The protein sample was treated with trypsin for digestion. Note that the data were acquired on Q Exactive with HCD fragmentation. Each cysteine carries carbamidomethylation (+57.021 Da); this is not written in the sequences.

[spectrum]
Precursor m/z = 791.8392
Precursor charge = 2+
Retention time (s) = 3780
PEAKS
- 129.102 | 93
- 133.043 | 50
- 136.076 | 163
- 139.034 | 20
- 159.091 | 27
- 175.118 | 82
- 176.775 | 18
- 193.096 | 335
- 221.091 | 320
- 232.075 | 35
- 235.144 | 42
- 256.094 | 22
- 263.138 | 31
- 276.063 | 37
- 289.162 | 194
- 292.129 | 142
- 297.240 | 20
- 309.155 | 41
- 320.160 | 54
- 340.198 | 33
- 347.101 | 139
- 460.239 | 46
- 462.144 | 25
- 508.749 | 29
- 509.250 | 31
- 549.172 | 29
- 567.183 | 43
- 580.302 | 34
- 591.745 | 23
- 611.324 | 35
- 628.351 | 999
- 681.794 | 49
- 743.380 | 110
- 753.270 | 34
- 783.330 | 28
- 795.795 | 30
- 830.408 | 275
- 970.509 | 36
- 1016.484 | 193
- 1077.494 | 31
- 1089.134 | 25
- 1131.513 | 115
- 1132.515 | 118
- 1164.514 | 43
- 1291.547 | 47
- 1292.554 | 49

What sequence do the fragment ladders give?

The precursor ion (m/z 791.8392, charge 2+) has a neutral mass of 1581.664 Da.

y-ion series, C-terminus onward, starting at 19.018 (water plus a proton):
y1 175.118: +156.100 = R
y? 289.162: +114.044 = perhaps N, or G + G
y? 628.351: +339.189 = an unassigned stretch
y? 743.380: +115.029 = D
y? 830.408: +87.028 = S
y? 1016.484: +186.076 = W
y? 1131.513: +115.029 = D
y? 1291.547: +160.034 = C(+57.02)
MH+ minus the last y ion: 291.12 = a gap consistent with Q + Y

Take a proton (1.007) as the start and read the b series from the N-terminus:
b2 221.091: +220.084 = a gap consistent with G + Y
b3 292.129: +71.038 = A
b5 567.183: +275.054 = a gap consistent with C(+57.02) + D
b6 753.270: +186.087 = W

That gives [gap 220.084]ACDWSD[gap 339.189][gap 114.044]R; these steps do not settle the rest.

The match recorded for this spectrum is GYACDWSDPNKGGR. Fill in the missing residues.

220.084 = GY (calculated 220.085)
339.189 = PNK (calculated 339.191)
114.044 = GG (calculated 114.043)
Its calculated mass is 1581.663 Da, and the precursor gives 1581.664.

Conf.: almost certain
Peak identities:
628.35 → y6
193.10 → a2
221.09 → b2
830.41 → y8
289.16 → y3
1016.48 → y9
136.08 → Imm-Y
292.13 → b3
347.10 → int. ACD
1132.52 → y10 13C
1131.51 → y10
743.38 → y7
175.12 → y1
133.04 → Imm-C(cam)
1292.55 → y11 13C
681.79 → y12^2
1291.55 → y11
567.18 → b5
276.06 → int. CD
232.08 → int. AC
611.32 → y6-NH3
753.27 → b6
340.20 → int. PNK
509.25 → y9^2 13C
508.75 → y9^2
549.17 → b5-H2O
783.33 → prec-NH3^2
159.09 → Imm-W
462.14 → int. CDW